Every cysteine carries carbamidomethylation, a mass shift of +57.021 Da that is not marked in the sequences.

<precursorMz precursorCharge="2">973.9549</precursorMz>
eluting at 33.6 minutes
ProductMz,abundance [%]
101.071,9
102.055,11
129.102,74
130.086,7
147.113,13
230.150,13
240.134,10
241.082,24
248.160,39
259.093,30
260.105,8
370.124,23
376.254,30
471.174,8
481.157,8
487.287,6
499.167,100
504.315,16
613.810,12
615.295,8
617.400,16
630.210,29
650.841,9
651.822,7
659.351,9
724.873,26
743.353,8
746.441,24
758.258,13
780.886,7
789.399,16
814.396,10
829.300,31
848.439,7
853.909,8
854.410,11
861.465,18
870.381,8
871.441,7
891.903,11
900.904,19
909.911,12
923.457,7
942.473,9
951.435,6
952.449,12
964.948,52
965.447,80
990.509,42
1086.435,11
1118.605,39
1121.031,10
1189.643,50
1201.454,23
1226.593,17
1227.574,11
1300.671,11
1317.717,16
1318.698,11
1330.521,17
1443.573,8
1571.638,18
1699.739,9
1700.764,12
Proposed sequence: [Gln->pyro-Glu]-QEEEMQAKEDELQKTK [0.99]
Molecular formula: C80H131N21O33S
Monoisotopic mass: 1945.8939 Da
Share of listed intensity explained: 86%
Bond coverage: 14 of 15
Measured neutral mass: 1945.895 Da
What each peak is:
b4+	499.167
precursor-NH3++	965.447
y1-H2O+	129.102
precursor-H2O++	964.948
y10+	1189.643
y8+	990.509
y9+	1118.605
y2+	248.160
b7+	829.300
y3+	376.254
EE internal	259.093
b5+	630.210
y12++	724.873
y6+	746.441
b2+	241.082
b10+	1201.454
b3+	370.124
b15++	900.904
b13+	1571.638
y7+	861.465
b11+	1330.521
y4+	504.315
y5+	617.400
y11+	1317.717
y13++	789.399
y1+	147.113
y2-H2O+	230.150
b6+	758.258
y15-NH3++	909.911
b9+	1086.435
b15-H2O++	891.903
E immonium	102.055
y14++ 13C	854.410
y11-NH3+	1300.671
y11++	659.351
Q immonium	101.071
y11-NH3++	650.841
b14+	1699.739
MQ internal	260.105
b4-H2O+	481.157
a4+	471.174
b12+	1443.573
y14++	853.909
y13-NH3++	780.886
y1-NH3+	130.086
y4-NH3+	487.287

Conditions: Organism: Homo sapiens. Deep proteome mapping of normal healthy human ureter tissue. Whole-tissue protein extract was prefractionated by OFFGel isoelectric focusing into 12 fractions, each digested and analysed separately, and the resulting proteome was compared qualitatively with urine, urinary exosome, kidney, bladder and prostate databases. The sample was digested using trypsin. Fragmented by HCD.